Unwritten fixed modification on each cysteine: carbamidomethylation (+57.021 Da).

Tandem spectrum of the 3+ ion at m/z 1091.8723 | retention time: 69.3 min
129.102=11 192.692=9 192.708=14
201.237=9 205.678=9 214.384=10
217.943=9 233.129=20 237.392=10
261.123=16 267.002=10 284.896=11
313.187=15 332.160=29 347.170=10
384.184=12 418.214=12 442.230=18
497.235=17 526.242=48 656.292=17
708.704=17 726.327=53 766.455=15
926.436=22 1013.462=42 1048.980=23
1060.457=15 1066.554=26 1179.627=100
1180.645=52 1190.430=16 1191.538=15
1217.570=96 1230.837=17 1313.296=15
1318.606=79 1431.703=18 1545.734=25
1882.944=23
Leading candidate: LAQEKPVGQDIPYAAM(+15.99)GGLTGFSSLAEGYMR
Conf.: fairly high, 90%
Modifications: oxidation on M16
Chemical formula: C144H225N37O46S2
Precursor mass error: +3.2 ppm
Backbone bonds with an ion: 13 of 30
Measured neutral mass: 3272.595 Da
Peak identities:
- 233.13: int PY-CO
- 261.12: int PY
- 313.19: b3
- 332.16: int PYA
- 442.23: b4
- 497.24: int PVGQD
- 526.24: y4
- 726.33: y6
- 766.46: b7
- 926.44: y8
- 1013.46: y9
- 1066.55: b10
- 1179.63: b11
- 1217.57: y11
- 1318.61: y12
- 1431.70: y13
- 1545.73: y15

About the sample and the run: In terms of species, the sample is from Homo sapiens. Digestion was done with trypsin. How were the ions fragmented? By HCD.